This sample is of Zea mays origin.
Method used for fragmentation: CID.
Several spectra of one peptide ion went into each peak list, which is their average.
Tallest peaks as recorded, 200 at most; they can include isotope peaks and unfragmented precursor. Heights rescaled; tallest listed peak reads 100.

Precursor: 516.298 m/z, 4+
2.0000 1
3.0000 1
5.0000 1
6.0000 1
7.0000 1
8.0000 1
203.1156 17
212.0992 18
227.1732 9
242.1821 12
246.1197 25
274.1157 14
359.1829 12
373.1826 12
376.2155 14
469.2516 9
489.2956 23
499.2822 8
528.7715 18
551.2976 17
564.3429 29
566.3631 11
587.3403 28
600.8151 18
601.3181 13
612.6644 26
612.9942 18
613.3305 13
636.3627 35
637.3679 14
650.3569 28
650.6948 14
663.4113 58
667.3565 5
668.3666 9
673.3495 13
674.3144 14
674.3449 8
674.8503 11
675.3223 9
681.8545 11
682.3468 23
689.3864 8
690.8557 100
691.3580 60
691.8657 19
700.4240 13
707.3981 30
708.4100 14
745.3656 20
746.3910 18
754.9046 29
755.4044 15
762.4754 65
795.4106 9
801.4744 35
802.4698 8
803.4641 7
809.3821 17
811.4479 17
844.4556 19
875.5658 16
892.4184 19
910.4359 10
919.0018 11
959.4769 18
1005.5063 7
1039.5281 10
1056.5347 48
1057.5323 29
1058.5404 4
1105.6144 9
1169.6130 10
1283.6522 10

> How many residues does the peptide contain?
Its length is 18 residues.

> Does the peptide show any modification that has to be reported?
No modifications to list.

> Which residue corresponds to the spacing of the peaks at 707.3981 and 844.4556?
The gap is 137.0575, which matches histidine (H), residue mass 137.0589.

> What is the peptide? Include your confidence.
LLDVLKPNLPDHAFLQTK - 99%

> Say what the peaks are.
212.0992 is internal-PN; 227.1732 is b2; 242.1821 is internal-LK; 359.1829 is y3-NH3; 376.2155 is y3; 469.2516 is internal-HAFL; 489.2956 is y4; 528.7715 is y9++; 612.6644 is y16+++; 612.9942 is y16+++ iso1; 613.3305 is y16+++ iso2; 636.3627 is y5; 637.3679 is y5 iso1; 650.3569 is y17+++; 650.6948 is y17+++ iso1; 674.3144 is internal-PNLPDH; 675.3223 is internal-PNLPDH iso1; 681.8545 is y12-H2O++; 682.3468 is y12-NH3++; 689.3864 is y6-H2O; 690.8557 is y12++; 691.3580 is y12++ iso1; 691.8657 is y12++ iso2; 707.3981 is y6; 708.4100 is y6 iso1; 746.3910 is y13-NH3++; 754.9046 is y13++; 755.4044 is y13++ iso1; 762.4754 is b7-NH3; 811.4479 is y14++; 844.4556 is y7; 959.4769 is y8; 1056.5347 is y9; 1057.5323 is y9 iso1; 1058.5404 is y9 iso2; 1169.6130 is y10; 1283.6522 is y11

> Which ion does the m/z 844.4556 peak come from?
The annotation at m/z 844.4556 is y7, which stands for the last 7 residues (HAFLQTK), charge 1+.

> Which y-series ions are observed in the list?
y3, y4, y5, y6, y7, y8, y9, y10, y11, y12, y13, y14, y16 and y17.

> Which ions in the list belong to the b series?
b2.

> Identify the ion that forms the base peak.
Ion y12++ is the peak at m/z 690.8557: the last 12 residues (PNLPDHAFLQTK), charge 2+.